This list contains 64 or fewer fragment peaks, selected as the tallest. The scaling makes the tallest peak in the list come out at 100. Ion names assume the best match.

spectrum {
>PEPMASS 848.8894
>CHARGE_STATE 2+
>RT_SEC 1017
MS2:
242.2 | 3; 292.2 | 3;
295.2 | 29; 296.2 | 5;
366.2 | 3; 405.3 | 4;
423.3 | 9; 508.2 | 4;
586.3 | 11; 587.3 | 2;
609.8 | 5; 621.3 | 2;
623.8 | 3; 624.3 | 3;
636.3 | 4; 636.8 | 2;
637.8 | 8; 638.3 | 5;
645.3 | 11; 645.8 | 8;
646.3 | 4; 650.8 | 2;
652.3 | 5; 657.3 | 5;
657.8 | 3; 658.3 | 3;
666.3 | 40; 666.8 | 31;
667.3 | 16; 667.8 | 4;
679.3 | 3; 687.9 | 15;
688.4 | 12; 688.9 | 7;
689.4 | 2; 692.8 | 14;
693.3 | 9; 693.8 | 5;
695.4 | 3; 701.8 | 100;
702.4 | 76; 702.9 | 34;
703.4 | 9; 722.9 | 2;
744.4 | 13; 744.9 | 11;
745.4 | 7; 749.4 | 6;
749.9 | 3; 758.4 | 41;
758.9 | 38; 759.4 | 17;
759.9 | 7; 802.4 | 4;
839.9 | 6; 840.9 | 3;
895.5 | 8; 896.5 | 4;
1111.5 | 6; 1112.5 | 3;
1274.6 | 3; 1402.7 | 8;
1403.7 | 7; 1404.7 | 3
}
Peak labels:
y2: 295.2
y3: 366.2
y4: 423.3
y5: 586.3
y7: 802.4
b6: 695.4
b8: 895.5
b10: 1111.5
b11: 1274.6
b12++: 666.3
b13: 1402.7
b13++: 701.8
b14++: 758.4
y4-H2O: 405.3
precursor-H2O++: 839.9
y5 isotope: 587.3
b8 isotope: 896.5
b10 isotope: 1112.5
b13 isotope: 1403.7
Top candidate: ISLEDHAESEYGAIY (confidence 99%)
Elemental formula: C75H109N17O28; Monoisotopic mass: 1695.7628 Da; Explained intensity: 40%; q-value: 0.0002; Protein match: V-type proton ATPase catalytic subunit A (VMA1, P17255); Order not fixed by the main ion series: I1-H6, A7-E8, S9-E10

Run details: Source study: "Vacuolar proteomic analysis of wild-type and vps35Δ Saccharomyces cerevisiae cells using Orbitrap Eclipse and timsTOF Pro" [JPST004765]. The sample was obtained from Saccharomyces cerevisiae. Experimental condition: strain: BY4741; material: isolated vacuoles; genotype: wild type; time: stationary phase. The digest was prepared with trypsin. Fragment m/z values are accurate only to about 0.5.